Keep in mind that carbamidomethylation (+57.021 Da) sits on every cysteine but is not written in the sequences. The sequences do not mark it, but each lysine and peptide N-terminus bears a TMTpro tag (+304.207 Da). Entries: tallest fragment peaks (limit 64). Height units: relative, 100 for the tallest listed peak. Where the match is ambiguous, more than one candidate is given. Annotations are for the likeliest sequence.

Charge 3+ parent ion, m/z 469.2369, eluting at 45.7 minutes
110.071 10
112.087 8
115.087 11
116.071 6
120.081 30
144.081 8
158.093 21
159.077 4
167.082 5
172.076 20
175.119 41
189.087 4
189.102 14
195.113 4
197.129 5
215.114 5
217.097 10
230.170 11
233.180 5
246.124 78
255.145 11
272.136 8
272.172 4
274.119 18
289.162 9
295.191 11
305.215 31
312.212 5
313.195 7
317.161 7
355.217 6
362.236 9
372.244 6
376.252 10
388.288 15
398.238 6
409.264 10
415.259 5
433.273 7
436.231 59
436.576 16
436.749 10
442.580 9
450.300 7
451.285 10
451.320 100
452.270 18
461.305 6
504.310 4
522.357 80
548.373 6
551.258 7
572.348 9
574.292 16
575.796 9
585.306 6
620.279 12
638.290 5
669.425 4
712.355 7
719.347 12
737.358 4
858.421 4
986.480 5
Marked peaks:
  175.119 y1
  289.162 y3
  436.231 y4
  551.258 y5
  362.236 b1
  433.273 b2
  295.191 b3²⁺
  158.093 y1-NH3
  215.114 y2-NH3
  272.136 y3-NH3
  620.279 y6-H3PO4
  719.347 y7-H3PO4
  415.259 b2-H2O
  572.348 b3-NH3
  436.749 b6-H3PO4²⁺
  436.576 p-H3PO4³⁺
  112.087 immonium R-NH3
  120.081 immonium F
  305.215 intact tag
Call: GARVS(ph)DFGGR, high
Modifications: phosphorylation on S5
Precursor mass error: +3.8 ppm
Intensity explained: 34%
Bonds covered: 7 of 9
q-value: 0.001
From protein: Replication protein A 70 kDa DNA-binding subunit (RPA1, P27694)
Position in protein: 380-389
Species: Homo sapiens
Order not shown by the fragments: V4-S5

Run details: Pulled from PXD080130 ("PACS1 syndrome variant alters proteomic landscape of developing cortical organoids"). Species: Homo sapiens. Protein digestion was performed with trypsin. Recorded with HCD fragmentation (instrument: Orbitrap Fusion Lumos).